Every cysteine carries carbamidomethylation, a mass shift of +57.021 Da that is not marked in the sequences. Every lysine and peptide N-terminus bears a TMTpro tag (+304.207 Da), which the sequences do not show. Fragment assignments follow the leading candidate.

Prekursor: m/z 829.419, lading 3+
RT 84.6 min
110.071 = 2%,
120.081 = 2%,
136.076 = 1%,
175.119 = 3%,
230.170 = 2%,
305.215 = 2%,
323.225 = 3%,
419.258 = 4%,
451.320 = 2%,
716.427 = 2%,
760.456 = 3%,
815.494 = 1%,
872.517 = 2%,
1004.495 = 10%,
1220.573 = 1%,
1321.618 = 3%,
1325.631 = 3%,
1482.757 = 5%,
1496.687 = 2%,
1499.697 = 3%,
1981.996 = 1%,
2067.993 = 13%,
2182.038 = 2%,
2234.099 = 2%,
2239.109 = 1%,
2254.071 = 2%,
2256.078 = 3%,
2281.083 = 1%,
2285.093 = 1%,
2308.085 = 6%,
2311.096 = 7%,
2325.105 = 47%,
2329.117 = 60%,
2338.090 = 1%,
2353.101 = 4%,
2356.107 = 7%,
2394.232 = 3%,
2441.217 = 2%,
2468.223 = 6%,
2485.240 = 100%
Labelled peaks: 175.119 (y1 +R), 1004.495 (y9), 2067.993 (y19), 419.258 (b1 +N), 716.427 (b4 +PSI), 815.494 (b5 +V), 872.517 (b6 +G), 1482.757 (b11), 1981.996 (b16), 305.215 (intact tag)
Interpretation: NPSIVGVLCTDSQGLNLGCR and a sodium ion in place of a proton (+21.982 Da), position not fixed by the fragments
Estimated probability: 40%
Neutral mass: 2485.235 Da

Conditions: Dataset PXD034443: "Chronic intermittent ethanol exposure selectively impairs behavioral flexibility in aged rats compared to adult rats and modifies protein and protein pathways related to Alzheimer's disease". The specimen is from Rattus norvegicus. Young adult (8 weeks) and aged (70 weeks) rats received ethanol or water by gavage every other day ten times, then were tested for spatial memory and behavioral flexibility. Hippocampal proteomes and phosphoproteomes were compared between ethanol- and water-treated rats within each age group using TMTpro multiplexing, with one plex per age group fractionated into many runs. Protease: trypsin. Acquisition instrument: Q Exactive HF.